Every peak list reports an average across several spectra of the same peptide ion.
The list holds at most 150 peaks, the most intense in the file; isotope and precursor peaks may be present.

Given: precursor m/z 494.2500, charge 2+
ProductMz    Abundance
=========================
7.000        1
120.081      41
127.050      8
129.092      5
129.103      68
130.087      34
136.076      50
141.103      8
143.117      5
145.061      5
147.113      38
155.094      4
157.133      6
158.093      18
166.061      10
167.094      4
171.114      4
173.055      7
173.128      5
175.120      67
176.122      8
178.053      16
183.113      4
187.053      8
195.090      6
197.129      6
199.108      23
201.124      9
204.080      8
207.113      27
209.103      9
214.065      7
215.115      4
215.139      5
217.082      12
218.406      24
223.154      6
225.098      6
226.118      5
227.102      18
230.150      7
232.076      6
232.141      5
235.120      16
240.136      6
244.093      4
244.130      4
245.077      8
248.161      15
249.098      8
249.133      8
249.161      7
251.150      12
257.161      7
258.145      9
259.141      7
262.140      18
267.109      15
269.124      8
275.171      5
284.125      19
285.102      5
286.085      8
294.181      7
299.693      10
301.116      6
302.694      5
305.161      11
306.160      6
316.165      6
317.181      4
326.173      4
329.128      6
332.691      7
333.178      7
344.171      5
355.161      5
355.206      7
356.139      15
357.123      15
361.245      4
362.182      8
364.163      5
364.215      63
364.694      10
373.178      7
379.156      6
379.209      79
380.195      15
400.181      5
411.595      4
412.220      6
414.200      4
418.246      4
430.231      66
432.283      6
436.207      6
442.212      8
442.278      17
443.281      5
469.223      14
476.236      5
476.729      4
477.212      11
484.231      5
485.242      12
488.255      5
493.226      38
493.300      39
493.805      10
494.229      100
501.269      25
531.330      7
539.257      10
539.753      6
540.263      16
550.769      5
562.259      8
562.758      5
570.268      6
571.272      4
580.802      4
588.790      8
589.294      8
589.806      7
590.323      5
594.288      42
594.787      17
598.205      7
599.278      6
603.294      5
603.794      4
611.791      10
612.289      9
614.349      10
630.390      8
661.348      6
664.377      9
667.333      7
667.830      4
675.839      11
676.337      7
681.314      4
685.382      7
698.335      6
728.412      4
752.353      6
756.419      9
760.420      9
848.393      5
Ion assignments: 147.11 is y1, 262.14 is y2, 333.18 is y3, 430.23 is y4, 501.27 is y5, 614.35 is y6, 685.38 is y7, 756.42 is y8, 232.08 is b2, 129.10 is y1-H2O, 130.09 is y1-NH3, 244.13 is y2-H2O, 412.22 is y4-H2O, 214.07 is b2-H2O, 285.10 is b3-H2O, 286.09 is b3-NH3, 356.14 is b4-H2O, 357.12 is b4-NH3, 469.22 is b5-H2O, 540.26 is b6-H2O, 204.08 is a2, 485.24 is precursor-H2O^2, 240.14 is internal-APA, 284.13 is internal-PAD, 355.16 is internal-APAD
Best match: QCAALAPADK
Certainty: high
Mods: none; Explained intensity: 23%; Backbone bonds with an ion: 8 of 9; Organism: Escherichia coli; Residues whose order the peaks leave open: Q1-C2

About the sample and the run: organism=Escherichia coli. For these spectra the fragmentation method was HCD.